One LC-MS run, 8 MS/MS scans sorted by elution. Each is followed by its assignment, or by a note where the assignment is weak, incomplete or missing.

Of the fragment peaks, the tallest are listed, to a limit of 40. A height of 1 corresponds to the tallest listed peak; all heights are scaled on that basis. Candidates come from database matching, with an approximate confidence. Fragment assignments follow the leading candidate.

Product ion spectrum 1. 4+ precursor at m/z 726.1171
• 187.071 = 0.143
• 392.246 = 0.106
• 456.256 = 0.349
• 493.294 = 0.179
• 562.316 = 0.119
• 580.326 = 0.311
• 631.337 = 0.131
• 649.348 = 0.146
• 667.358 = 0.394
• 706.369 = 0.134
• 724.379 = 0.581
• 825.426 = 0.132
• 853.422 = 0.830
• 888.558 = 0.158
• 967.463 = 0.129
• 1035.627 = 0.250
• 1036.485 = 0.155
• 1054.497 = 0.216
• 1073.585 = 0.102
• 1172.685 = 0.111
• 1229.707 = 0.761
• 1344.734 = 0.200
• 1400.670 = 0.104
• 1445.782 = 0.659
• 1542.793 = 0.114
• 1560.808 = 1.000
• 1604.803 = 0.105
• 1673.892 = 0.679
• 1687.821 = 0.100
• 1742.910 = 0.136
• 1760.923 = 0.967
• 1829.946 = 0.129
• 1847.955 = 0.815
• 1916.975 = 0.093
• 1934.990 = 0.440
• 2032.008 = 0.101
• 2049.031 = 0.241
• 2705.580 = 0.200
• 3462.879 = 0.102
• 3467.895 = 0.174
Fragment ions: {"187.071": "GE internal", "392.246": "b(1)", "456.256": "y(4)", "493.294": "b(2)", "562.316": "b(3)-H2O", "580.326": "b(3)", "649.348": "b(4)-H2O", "667.358": "b(4)", "706.369": "b(5)-H2O", "724.379": "b(5)", "825.426": "a(6)", "853.422": "b(6)", "888.558": "y(5)", "967.463": "b(7)", "1035.627": "y(6)", "1036.485": "b(8)-H2O", "1054.497": "b(8)", "1172.685": "y(7)", "1229.707": "y(8)", "1344.734": "y(9)", "1445.782": "y(10)", "1542.793": "y(11)-H2O", "1560.808": "y(11)", "1673.892": "y(12)", "1742.910": "y(13)-H2O", "1760.923": "y(13)", "1829.946": "y(14)-H2O", "1847.955": "y(14)", "1916.975": "y(15)-H2O", "1934.990": "y(15)", "2032.008": "y(16)-NH3", "2049.031": "y(16)"}
Proposed peptide: [+304.2071]-STSSGENSSSLDTDGHFK[+304.2071]PSPR [high, 99%]
Modified residues: a TMTpro tag on the N-terminus and a TMTpro tag on K18
Neutral mass: 2900.439 Da

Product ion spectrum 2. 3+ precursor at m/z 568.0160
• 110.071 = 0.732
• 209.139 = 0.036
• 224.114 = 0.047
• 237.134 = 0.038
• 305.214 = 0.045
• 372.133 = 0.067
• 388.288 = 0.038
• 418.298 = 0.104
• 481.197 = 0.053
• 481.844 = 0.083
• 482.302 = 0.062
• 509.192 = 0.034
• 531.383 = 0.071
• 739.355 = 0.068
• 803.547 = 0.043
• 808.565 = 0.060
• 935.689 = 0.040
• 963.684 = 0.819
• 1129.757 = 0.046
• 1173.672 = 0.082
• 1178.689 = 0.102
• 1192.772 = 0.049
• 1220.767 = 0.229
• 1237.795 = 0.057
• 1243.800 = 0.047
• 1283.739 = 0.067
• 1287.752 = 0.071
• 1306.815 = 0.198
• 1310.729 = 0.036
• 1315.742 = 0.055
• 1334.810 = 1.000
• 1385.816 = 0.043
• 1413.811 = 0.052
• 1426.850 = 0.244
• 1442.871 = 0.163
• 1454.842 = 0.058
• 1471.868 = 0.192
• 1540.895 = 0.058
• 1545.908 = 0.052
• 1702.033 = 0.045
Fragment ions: {"110.071": "imm(H)", "209.139": "HV-CO internal", "237.134": "HV internal", "305.214": "whole tag", "372.133": "PC[+57.0215]N internal", "418.298": "b(1)", "509.192": "PC[+57.0215]NH internal", "531.383": "b(2)", "739.355": "y(6)", "935.689": "a(3)", "963.684": "b(3)", "1192.772": "a(5)", "1220.767": "b(5)", "1306.815": "a(6)", "1334.810": "b(6)", "1454.842": "b(7)-NH3", "1471.868": "b(7)", "1702.033": "prec"}
Proposed peptide: [+304.2071]-IIK[+304.2071]PC[+57.0215]NHVL [high, 99%]
Modified residues: a TMTpro tag on the N-terminus, a TMTpro tag on K3 and carbamidomethylation on C5
Neutral mass: 1701.026 Da

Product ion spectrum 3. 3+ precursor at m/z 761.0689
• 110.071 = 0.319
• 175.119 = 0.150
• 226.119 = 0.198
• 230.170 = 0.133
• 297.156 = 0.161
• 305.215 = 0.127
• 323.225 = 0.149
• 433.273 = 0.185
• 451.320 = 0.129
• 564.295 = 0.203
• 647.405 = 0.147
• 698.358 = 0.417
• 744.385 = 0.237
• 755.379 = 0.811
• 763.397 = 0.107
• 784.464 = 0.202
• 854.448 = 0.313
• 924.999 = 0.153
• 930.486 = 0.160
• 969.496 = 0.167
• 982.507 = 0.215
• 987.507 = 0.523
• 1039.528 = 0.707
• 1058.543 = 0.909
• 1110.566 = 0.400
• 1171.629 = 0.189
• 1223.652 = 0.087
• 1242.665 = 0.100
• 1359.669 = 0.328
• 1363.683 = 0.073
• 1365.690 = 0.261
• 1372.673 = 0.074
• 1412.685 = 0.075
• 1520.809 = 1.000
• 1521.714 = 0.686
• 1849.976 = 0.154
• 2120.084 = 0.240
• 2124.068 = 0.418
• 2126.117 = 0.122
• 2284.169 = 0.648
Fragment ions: {"175.119": "y(1)", "226.119": "PAG internal", "297.156": "PAGA internal", "305.215": "whole tag", "564.295": "b(3)", "698.358": "y(8)", "744.385": "b(5)-H2O", "755.379": "y(9)", "854.448": "y(10)", "930.486": "b(7)", "969.496": "b(8)-H2O", "982.507": "y(12)", "987.507": "b(8)", "1039.528": "y(13)", "1058.543": "b(9)", "1110.566": "y(14)", "1171.629": "b(10)", "1223.652": "y(15)", "1242.665": "b(11)"}
Proposed peptide: [+304.2071]-N[+0.9840]GSPTPAGALAGGAVGPAGGPGSR [fairly high, 85%]
Modified residues: a TMTpro tag on the N-terminus and deamidation on N1
Neutral mass: 2280.185 Da

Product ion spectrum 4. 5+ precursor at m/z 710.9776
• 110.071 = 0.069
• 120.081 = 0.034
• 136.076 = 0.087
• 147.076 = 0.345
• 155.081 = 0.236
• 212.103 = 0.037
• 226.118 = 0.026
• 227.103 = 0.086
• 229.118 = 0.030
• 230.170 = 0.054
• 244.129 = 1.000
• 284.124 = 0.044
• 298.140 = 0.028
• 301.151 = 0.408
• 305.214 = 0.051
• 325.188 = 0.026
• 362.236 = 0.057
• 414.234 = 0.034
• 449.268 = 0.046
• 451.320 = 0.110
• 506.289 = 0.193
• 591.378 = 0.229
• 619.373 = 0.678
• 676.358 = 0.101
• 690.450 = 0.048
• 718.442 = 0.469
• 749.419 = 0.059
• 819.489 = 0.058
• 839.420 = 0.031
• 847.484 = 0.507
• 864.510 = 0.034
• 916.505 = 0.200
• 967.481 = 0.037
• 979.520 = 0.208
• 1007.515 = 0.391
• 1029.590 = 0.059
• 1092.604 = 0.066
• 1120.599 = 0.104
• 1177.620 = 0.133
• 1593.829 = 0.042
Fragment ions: {"110.071": "imm(H)", "136.076": "imm(Y)", "305.214": "whole tag", "362.236": "b(1)", "451.320": "y(1)", "676.358": "b(5)", "839.420": "b(6)", "967.481": "b(7)", "1593.829": "y(12)"}
Proposed peptide: [+304.2071]-GAGEGYQPPNIVLDIQPGGNHVIEDSHK[+304.2071] isolated at M+1 [low, 60%]
Neutral mass: 3549.852 Da (M+1 peak)

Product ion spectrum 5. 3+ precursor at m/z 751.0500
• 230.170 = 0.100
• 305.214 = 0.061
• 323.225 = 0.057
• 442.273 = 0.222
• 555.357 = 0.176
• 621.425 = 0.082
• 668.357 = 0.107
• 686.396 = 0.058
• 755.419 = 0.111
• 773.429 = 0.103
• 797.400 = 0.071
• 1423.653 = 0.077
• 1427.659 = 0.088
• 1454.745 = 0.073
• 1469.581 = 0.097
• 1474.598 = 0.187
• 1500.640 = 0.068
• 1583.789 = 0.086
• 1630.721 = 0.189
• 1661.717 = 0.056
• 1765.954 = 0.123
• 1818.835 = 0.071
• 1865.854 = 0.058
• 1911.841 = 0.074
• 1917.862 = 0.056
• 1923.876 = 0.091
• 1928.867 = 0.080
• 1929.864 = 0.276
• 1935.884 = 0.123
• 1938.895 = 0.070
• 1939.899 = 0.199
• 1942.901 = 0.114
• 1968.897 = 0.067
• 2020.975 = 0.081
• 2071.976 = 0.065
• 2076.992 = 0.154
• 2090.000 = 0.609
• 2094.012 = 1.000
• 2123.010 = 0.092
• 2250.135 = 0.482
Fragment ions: nothing assigned
Proposed peptide: unknown
Neutral mass: 2250.128 Da

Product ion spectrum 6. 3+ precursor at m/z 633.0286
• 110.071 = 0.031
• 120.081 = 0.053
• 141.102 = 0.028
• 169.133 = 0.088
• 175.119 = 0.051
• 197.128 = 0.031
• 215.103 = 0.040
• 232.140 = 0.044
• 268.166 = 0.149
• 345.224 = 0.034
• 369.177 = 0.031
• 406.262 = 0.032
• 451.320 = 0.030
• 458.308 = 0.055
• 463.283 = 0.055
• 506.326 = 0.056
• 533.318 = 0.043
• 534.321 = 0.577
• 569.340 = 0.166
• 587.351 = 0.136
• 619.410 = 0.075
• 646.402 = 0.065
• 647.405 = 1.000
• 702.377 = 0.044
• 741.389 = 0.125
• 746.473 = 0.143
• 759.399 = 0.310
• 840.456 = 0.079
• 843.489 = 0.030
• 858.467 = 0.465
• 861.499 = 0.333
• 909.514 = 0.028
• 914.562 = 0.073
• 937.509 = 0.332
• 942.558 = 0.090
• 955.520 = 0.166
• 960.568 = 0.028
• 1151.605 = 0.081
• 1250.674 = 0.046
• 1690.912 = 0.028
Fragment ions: nothing assigned
Proposed peptide: unknown
Neutral mass: 1896.064 Da

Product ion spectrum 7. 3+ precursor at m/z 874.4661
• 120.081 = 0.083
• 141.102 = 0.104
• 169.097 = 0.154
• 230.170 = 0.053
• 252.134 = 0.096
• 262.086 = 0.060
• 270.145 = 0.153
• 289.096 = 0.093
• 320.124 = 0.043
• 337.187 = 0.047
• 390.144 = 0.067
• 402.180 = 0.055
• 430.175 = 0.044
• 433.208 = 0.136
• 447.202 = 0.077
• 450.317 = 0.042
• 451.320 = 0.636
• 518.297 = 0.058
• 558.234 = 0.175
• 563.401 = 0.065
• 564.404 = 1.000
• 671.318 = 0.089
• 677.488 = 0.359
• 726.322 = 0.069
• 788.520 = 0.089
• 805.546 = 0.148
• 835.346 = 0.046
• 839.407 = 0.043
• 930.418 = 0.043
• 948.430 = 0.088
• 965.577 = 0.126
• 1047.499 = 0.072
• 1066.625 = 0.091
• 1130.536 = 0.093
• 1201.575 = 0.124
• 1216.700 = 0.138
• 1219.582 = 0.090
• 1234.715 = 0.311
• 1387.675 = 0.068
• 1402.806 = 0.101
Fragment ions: {"120.081": "imm(F)", "141.102": "AP-CO internal", "169.097": "AP internal", "252.134": "TAP-H2O internal", "262.086": "TC[+57.0215] internal", "270.145": "TAP internal", "289.096": "C[+57.0215]Q internal", "320.124": "GFD internal", "337.187": "APAP internal", "390.144": "TC[+57.0215]Q internal", "402.180": "C[+57.0215]QI internal", "430.175": "PATC[+57.0215] internal", "433.208": "b(4)", "451.320": "y(1)", "558.234": "PATC[+57.0215]Q internal", "564.404": "y(2)", "671.318": "PATC[+57.0215]QI internal", "677.488": "y(3)", "788.520": "y(4)-NH3", "805.546": "y(4)", "930.418": "b(9)-H2O", "948.430": "b(9)", "965.577": "y(5)", "1047.499": "b(10)", "1066.625": "y(6)", "1130.536": "b(11)-H2O", "1201.575": "b(12)-H2O", "1216.700": "y(8)-H2O", "1219.582": "b(12)", "1234.715": "y(8)", "1387.675": "b(14)", "1402.806": "y(10)"}
Proposed peptide: LGFDISEGEVTAPAPATC[+57.0215]QILK[+304.2071] [high, 99%]
Modified residues: carbamidomethylation on C18 and a TMTpro tag on K22
Neutral mass: 2620.376 Da

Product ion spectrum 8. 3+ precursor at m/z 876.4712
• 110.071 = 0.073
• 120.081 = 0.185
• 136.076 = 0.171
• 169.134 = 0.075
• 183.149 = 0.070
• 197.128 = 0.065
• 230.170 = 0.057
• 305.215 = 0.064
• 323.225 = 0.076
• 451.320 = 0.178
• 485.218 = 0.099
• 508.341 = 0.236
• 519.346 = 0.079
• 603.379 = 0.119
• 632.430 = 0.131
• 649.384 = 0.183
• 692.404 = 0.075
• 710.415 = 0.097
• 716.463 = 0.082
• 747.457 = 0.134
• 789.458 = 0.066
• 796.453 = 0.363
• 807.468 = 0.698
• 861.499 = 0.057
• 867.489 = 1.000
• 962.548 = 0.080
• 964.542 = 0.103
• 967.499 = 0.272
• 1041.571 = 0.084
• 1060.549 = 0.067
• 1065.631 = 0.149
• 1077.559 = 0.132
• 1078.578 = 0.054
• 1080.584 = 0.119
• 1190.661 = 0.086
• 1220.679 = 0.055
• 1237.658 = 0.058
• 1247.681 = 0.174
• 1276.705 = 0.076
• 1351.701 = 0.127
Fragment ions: {"120.081": "imm(F)", "169.134": "PV-CO internal", "197.128": "PV internal", "305.215": "whole tag", "451.320": "y(1)", "485.218": "PIC[+57.0215]N internal", "508.341": "y(2)", "649.384": "b(4)", "692.404": "y(3)-H2O", "710.415": "y(3)", "789.458": "y(4)-H2O", "796.453": "b(5)", "807.468": "y(4)", "867.489": "b(6)", "964.542": "b(7)", "967.499": "y(5)", "1080.584": "y(6)", "1237.658": "b(9)", "1276.705": "y(8)", "1351.701": "b(10)"}
Proposed peptide: [+304.2071]-SVSAFAPIC[+57.0215]NPVLC[+57.0215]PW[+15.9949]GK[+304.2071] [medium, 75%]
Neutral mass: 2626.392 Da

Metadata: Derived from Rattus norvegicus. The sample: material: hippocampus; time: young adult (8 weeks old at start); tmt mix: ethanol gavage and water gavage rats; fraction: 20. The proteins had been digested by trypsin. MS instrument: Q Exactive HF.